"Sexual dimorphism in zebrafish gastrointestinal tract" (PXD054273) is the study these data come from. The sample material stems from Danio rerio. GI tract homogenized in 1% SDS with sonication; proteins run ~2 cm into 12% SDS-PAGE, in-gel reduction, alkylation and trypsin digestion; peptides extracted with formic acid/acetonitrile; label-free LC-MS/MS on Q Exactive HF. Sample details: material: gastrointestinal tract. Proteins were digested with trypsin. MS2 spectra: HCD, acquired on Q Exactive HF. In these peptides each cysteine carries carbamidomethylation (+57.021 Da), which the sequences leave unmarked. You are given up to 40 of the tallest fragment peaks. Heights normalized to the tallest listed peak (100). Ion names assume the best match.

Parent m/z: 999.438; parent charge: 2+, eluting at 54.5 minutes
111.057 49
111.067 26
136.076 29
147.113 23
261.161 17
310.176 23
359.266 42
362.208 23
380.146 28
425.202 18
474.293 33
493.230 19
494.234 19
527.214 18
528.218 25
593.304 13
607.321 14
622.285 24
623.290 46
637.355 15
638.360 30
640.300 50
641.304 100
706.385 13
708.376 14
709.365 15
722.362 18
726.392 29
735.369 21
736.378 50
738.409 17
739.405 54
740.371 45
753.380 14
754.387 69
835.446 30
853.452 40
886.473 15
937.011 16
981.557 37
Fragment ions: 147.113 = y(1); 310.176 = y(2); 425.202 = y(3); 136.076 = imm(Y)
Proposed peptide: YNSGTYNNQWM[Oxidation]VVDYK
ID confidence: 60%
Neutral mass: 1996.861 Da